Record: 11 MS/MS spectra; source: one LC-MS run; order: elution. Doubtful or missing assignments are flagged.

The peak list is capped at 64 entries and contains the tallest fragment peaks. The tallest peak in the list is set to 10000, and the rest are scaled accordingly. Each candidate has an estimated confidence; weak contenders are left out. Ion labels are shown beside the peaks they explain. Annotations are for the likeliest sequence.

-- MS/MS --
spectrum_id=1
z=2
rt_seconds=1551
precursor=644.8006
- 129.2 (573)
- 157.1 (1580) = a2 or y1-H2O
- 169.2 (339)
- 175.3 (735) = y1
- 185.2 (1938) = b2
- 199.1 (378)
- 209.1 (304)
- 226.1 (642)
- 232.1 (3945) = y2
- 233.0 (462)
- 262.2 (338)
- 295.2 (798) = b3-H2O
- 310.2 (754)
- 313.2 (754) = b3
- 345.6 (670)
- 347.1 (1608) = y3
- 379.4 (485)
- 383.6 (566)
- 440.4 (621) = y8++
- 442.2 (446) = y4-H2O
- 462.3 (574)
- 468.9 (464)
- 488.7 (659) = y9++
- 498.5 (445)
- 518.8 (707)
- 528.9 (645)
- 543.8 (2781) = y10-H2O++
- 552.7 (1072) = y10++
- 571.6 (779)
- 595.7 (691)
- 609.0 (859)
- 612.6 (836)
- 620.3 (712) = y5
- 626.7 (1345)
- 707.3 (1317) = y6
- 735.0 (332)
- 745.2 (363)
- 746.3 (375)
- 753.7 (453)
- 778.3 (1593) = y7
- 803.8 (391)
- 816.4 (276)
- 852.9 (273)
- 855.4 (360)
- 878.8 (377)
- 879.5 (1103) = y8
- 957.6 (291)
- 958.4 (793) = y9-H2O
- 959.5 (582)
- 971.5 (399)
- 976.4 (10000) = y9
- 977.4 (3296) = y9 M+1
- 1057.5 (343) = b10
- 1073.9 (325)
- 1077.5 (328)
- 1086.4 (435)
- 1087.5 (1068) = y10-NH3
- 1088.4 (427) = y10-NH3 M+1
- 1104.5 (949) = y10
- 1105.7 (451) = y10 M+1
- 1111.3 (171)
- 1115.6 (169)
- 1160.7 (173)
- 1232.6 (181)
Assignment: SPQPTASC(cam)LN(deam)GR
ID confidence: near certain
Other contenders: none found
PTMs: carbamidomethylation on C8 and deamidation on N10
Observed mass: 1287.587 Da
Residues the ladder does not order: S1-P2, C8-L9

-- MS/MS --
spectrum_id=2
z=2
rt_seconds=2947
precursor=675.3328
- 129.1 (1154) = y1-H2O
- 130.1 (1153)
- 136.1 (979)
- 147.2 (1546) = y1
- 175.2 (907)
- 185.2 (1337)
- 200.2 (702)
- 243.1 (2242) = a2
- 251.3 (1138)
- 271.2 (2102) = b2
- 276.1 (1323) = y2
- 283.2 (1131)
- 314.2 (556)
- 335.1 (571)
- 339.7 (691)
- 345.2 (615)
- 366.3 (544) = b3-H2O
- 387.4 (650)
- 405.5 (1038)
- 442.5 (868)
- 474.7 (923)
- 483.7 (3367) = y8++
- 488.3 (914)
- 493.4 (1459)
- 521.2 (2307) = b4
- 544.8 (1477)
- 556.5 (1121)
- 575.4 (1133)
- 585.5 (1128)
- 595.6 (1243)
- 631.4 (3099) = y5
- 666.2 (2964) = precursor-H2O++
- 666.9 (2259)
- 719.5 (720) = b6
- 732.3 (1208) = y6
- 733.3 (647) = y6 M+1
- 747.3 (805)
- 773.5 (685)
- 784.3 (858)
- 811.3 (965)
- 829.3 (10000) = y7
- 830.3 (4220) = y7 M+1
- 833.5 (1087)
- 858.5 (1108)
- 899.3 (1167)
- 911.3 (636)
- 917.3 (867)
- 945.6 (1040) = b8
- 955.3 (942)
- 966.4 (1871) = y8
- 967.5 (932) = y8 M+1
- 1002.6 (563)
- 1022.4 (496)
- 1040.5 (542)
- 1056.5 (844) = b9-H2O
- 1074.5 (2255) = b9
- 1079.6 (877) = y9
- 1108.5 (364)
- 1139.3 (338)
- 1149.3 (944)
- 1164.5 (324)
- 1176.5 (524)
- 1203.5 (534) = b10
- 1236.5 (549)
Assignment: (ac)-DLLHPTPEEEK
ID confidence: likely
Other contenders: none found
Observed mass: 1348.651 Da

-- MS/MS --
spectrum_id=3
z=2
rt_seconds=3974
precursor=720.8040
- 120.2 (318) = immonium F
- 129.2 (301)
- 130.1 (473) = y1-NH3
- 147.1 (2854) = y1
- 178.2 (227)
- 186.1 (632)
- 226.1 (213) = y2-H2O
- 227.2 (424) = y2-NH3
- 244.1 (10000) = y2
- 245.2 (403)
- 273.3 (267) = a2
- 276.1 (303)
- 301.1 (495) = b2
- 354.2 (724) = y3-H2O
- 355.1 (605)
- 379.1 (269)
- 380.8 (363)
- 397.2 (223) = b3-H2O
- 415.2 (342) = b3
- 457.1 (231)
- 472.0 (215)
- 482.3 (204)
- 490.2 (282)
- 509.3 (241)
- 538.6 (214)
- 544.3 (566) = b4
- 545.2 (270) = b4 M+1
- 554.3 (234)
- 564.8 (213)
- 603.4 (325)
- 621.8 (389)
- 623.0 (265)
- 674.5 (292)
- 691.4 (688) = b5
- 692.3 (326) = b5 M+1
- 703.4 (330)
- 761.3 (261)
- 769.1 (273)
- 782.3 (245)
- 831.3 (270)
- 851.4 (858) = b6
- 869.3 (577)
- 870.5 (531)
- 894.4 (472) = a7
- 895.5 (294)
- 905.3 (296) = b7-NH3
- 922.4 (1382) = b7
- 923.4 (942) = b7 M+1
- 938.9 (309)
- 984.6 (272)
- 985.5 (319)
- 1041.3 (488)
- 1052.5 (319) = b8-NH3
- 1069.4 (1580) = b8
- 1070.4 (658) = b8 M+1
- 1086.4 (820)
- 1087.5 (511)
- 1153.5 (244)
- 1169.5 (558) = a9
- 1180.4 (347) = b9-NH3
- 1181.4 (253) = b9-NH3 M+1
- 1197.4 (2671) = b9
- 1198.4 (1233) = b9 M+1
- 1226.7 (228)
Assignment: HYNEFC(cam)AFQPQ
ID confidence: near certain
Other contenders: none found
PTMs: carbamidomethylation on C6
Observed mass: 1439.593 Da
Residues the ladder does not order: H1-Y2

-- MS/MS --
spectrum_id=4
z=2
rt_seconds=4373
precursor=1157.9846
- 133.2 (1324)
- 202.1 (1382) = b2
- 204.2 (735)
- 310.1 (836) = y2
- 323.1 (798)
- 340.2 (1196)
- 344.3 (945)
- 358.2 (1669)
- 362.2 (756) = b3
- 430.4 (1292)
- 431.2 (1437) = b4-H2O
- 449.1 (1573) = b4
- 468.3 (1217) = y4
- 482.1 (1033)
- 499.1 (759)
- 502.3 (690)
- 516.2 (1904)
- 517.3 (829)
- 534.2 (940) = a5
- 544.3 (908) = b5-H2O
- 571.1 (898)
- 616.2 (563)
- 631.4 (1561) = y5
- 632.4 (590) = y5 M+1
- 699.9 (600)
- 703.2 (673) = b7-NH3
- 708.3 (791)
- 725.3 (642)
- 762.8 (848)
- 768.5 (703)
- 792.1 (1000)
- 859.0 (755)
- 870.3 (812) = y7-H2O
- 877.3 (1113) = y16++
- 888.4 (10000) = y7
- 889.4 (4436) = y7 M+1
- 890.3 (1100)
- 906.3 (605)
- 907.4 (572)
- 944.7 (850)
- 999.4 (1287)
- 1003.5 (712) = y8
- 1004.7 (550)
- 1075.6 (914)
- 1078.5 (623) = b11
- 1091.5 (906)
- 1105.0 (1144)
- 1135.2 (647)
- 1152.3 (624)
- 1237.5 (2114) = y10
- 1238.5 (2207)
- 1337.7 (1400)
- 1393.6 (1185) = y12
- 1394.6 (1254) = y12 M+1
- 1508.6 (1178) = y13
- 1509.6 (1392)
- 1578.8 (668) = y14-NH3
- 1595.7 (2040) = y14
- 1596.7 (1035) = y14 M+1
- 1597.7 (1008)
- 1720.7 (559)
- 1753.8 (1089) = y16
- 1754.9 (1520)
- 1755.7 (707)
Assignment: NSC(cam)SISASN(deam)GVFSDPC(cam)YGTYK
ID confidence: toss-up
Other contenders: none found
Observed mass: 2313.955 Da

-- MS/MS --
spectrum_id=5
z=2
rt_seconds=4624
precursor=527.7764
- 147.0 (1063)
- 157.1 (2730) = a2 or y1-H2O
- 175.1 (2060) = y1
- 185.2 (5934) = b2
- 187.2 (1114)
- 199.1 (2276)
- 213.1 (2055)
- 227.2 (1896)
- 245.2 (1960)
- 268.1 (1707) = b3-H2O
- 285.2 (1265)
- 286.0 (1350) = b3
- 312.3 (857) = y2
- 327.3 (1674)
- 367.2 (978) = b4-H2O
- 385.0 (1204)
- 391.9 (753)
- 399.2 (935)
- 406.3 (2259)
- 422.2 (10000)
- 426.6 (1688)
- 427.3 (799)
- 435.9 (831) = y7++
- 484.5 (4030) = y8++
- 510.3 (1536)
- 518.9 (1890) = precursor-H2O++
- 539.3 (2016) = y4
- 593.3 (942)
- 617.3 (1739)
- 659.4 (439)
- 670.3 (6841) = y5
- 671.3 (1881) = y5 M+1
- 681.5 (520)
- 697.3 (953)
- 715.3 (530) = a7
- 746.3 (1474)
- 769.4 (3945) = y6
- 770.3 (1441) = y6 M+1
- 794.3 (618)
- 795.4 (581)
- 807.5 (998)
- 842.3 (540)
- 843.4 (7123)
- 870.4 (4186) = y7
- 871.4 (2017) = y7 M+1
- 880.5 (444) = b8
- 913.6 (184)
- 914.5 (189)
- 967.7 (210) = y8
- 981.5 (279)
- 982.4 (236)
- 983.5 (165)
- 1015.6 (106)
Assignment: SPTVMNLHR
ID confidence: near certain
Other contenders: none found
PTMs: none
Observed mass: 1053.538 Da
Residues the ladder does not order: N6-L7

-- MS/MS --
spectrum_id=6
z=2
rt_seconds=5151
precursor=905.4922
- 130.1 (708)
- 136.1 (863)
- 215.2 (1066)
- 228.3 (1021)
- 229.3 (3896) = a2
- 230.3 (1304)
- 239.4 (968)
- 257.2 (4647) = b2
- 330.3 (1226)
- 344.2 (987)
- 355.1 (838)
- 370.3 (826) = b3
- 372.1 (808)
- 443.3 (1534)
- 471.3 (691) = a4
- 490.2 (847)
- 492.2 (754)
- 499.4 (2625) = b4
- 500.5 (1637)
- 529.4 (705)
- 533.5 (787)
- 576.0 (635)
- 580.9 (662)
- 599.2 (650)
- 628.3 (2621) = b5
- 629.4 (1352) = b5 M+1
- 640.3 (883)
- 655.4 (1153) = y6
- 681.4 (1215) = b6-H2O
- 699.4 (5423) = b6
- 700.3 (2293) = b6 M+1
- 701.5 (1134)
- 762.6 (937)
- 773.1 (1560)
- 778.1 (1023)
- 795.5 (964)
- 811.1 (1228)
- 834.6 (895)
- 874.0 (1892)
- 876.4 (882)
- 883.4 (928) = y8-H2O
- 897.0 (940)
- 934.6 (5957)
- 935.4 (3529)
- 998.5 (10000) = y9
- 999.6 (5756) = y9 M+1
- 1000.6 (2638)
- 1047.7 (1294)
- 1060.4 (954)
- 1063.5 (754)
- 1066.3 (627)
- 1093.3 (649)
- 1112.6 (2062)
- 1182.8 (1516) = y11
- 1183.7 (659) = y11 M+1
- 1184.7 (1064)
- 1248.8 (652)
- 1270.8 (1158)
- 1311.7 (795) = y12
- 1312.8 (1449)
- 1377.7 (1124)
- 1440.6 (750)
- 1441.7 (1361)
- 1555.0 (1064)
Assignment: (ac)-TIIEEAIPM(ox)VTGPKPR
ID confidence: long shot
Other contenders: none found
Observed mass: 1808.970 Da

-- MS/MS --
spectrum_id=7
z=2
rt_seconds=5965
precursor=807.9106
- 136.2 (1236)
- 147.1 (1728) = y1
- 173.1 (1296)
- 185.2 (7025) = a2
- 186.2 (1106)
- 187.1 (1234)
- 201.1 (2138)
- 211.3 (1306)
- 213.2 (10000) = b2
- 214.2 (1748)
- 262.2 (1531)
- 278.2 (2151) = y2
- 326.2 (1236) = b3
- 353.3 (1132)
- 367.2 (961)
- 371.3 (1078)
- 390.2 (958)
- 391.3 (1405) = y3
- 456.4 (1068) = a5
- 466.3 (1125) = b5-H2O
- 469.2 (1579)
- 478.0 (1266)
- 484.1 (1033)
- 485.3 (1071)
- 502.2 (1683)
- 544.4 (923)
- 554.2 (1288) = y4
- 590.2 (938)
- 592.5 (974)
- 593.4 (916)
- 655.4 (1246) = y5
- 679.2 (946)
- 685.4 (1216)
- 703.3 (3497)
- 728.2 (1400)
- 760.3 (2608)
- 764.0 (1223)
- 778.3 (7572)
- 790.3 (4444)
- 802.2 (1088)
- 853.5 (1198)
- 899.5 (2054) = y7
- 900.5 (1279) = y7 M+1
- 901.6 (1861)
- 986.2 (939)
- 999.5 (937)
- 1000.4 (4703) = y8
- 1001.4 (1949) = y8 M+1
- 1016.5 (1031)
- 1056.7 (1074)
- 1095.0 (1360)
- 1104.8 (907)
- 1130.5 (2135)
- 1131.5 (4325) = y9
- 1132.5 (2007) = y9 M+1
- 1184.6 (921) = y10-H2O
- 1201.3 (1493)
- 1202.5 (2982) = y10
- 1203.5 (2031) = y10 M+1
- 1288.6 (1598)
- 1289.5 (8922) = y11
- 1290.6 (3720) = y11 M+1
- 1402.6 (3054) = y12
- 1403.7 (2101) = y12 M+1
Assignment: VLLSAMTEN(deam)TYLMK
ID confidence: near certain
Other contenders: none found
PTMs: deamidation on N9
Observed mass: 1613.807 Da
Residues the ladder does not order: V1-L2, E8-N9

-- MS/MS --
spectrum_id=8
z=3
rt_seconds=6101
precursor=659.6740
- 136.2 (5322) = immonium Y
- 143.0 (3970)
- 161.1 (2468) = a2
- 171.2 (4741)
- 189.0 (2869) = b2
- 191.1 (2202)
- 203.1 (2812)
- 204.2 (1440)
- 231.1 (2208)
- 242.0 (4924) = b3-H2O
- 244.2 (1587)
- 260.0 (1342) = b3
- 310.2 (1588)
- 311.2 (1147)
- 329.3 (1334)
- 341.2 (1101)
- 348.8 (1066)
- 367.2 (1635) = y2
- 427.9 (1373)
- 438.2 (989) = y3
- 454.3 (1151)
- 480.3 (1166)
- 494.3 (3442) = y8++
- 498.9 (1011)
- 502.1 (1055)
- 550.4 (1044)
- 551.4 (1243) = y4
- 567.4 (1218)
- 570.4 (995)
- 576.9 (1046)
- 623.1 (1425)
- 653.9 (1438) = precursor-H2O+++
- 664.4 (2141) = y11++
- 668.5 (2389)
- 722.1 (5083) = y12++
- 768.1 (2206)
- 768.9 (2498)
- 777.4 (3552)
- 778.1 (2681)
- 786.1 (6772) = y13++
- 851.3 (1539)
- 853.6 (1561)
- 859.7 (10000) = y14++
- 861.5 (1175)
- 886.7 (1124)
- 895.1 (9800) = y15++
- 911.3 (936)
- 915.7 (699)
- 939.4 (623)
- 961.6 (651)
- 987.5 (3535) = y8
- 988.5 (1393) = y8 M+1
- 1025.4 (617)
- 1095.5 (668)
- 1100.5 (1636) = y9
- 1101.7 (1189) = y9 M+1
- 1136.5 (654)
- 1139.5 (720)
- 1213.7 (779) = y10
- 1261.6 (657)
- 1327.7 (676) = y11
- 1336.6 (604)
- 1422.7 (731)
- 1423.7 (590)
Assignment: STAFQDNLIHVAELAYK(cam)
ID confidence: likely
Other contenders: STAFQDNLIH(cam)VAELAYK [long shot]
Observed mass: 1976.000 Da

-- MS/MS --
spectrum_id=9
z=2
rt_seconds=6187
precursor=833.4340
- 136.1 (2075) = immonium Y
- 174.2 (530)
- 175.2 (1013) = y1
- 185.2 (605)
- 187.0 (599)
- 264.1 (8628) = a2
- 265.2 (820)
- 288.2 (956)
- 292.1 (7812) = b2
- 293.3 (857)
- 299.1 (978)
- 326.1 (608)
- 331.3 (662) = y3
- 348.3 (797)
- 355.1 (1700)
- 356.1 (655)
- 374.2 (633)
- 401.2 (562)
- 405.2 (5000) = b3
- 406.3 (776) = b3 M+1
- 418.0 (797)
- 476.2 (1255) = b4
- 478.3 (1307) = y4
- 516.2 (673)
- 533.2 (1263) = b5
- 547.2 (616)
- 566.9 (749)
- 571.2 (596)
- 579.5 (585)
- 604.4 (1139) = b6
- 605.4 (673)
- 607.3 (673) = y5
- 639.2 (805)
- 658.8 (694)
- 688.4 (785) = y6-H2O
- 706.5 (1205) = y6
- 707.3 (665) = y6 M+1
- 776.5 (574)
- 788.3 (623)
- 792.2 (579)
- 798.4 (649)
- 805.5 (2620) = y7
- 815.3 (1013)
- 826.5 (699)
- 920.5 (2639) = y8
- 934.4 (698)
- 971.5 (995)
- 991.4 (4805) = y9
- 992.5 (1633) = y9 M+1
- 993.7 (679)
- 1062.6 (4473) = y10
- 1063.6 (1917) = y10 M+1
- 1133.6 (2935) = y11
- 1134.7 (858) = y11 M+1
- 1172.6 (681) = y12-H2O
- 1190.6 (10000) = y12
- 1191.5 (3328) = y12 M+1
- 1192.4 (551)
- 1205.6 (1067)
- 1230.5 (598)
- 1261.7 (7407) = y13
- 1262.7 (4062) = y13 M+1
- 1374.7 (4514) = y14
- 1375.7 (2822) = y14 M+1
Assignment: (cam)-AYLAGAAADVVEFGVR
ID confidence: likely
Other contenders: none found
Observed mass: 1664.853 Da

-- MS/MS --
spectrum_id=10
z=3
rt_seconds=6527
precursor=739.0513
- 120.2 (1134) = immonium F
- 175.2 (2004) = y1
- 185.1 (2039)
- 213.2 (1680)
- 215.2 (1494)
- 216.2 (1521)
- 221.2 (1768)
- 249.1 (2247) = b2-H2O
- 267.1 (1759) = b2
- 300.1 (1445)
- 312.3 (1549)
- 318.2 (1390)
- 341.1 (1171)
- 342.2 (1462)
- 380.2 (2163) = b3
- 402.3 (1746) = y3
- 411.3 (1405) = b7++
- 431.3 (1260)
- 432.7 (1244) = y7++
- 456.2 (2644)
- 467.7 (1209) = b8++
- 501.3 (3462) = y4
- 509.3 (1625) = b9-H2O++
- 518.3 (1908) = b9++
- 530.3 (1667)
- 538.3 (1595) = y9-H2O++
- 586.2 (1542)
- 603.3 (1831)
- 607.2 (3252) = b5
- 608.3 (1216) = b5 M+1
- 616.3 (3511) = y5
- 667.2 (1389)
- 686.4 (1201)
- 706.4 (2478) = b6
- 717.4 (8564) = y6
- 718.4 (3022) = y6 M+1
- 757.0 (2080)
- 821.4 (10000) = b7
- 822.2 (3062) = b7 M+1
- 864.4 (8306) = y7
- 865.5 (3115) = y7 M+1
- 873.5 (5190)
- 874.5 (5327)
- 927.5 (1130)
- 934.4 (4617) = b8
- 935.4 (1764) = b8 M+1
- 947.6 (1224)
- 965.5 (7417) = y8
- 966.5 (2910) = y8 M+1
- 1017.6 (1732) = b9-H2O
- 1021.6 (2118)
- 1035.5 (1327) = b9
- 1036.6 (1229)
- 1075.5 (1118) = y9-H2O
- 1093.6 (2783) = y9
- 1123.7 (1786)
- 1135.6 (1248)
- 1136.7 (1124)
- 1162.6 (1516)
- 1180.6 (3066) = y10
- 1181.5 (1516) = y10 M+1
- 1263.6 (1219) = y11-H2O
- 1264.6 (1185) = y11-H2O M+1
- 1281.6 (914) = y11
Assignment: (ac)-SHILNVDITSQTFTDVNLR
ID confidence: toss-up
Other contenders: none found
Observed mass: 2214.132 Da

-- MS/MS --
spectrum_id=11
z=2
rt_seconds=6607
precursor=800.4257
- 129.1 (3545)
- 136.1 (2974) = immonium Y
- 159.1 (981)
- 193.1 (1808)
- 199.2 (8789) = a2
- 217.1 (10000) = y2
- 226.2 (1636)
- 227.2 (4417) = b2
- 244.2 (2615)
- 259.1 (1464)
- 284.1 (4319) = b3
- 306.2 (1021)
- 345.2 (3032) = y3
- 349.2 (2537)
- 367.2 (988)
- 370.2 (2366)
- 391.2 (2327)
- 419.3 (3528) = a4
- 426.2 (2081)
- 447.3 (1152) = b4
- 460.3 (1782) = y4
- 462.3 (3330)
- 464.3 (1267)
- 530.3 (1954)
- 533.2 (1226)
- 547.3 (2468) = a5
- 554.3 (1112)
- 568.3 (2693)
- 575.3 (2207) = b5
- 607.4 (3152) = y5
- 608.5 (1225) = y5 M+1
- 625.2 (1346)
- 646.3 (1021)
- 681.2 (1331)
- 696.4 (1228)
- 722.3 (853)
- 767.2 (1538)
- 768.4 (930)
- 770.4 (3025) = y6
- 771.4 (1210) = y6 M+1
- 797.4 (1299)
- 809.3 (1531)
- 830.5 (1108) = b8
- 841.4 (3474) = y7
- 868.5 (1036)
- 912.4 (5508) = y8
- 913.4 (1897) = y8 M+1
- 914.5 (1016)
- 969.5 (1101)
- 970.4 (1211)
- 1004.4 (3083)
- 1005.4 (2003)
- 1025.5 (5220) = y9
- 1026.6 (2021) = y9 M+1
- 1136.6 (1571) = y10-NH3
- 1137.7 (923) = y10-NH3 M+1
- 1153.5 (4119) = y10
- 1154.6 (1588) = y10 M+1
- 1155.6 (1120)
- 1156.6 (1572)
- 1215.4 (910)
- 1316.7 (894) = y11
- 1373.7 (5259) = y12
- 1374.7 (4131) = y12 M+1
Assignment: LLGYQLAAYFDKPT
ID confidence: near certain
Other contenders: none found
PTMs: none
Observed mass: 1598.837 Da
Residues the ladder does not order: P13-T14

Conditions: The sample derives from Danio rerio. Experimental condition: material: extracellular vesicles. Peptides were generated by digestion with trypsin. Spectra from LTQ Orbitrap, fragmentation method HCD. The fragment scans are low resolution (about ±0.5 m/z).